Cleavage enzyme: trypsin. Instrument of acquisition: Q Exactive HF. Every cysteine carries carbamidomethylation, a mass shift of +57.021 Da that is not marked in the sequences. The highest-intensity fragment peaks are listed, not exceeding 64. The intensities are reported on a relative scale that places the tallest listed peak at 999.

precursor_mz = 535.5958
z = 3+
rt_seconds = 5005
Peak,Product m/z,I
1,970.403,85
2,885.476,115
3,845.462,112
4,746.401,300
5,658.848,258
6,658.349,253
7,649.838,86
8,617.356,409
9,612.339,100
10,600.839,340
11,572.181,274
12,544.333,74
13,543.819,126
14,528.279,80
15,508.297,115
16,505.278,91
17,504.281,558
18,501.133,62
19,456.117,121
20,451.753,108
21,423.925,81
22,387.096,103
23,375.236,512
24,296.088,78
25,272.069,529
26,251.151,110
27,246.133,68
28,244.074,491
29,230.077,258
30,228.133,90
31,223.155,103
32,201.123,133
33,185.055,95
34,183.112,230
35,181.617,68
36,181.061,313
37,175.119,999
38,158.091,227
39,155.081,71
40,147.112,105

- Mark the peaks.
  158.091 y1-NH3, 175.119 y1, 183.112 internal-TV-H2O, 201.123 internal-TV, 230.077 internal-DN, 272.069 b2-H2O, 375.236 y3, 387.096 b3-H2O, 451.753 y7(2+), 501.133 b4-H2O, 504.281 y4, 508.297 y8(2+), 528.279 internal-RELE, 543.819 y9(2+), 572.181 b5-H2O, 600.839 y10(2+), 617.356 y5, 649.838 y11-NH3(2+), 658.349 y11(2+), 658.848 y11(2+) 13C, 746.401 y6, 885.476 y7-NH3, 970.403 b8-H2O

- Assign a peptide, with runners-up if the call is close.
  ECDNALRELETVR
How sure: 99%

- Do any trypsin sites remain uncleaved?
  n = 1; after R7.

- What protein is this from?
  Talin-1 (TLN1, Q9Y490), residues 1362 to 1374.

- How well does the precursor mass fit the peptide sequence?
  The mass error is +2.0 ppm, as the calculated m/z is 535.5947.

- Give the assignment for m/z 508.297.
  The signal at m/z 508.297 is annotated y8(2+): the last 8 residues (LRELETVR), charge 2+.